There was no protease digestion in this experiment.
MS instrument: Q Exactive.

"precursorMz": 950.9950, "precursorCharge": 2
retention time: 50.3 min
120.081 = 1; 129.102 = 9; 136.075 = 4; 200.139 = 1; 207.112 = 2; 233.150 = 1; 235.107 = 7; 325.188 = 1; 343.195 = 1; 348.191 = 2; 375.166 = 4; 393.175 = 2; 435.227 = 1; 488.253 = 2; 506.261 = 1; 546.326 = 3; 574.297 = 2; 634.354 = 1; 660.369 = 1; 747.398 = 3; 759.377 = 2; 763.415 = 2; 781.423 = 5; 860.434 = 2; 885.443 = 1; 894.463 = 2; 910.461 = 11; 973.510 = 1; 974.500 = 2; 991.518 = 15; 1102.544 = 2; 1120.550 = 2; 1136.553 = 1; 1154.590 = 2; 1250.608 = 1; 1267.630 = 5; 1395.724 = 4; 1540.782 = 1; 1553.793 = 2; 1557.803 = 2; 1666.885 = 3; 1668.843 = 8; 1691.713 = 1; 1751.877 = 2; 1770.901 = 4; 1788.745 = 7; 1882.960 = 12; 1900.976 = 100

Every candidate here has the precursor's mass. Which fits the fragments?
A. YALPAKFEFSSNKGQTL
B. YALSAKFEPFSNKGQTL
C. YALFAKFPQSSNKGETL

B, i.e. YALSAKFEPFSNKGQTL.

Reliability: confident
Marked peaks: 1900.98 [parent] | 991.52 [y9] | 910.46 [b8] | 1668.84 [b15] | 235.11 [b2] | 1267.63 [y11] | 781.42 [b7] | 136.08 [Imm-Y] | 1395.72 [y12] | 546.33 [y5] | 1666.89 [y15] | 747.40 [y7] | 574.30 [PFSNK internal] | 207.11 [a2] | 1102.54 [y10-H2O] | 974.50 [y9-NH3] | 1154.59 [b10] | 1120.55 [y10] | 763.42 [b7-H2O] | 1751.88 [b16-H2O] | 1553.79 [y14] | 348.19 [b3] | 894.46 [y8] | 488.25 [b5-H2O] | 200.14 [AK internal] | 120.08 [Imm-F] | 885.44 [b16++] | 343.20 [y3-H2O] | 634.35 [b6] | 660.37 [y6] | 973.51 [y9-H2O] | 1250.61 [y11-NH3] | 435.23 [b4] | 1540.78 [b14] | 233.15 [y2] | 506.26 [b5]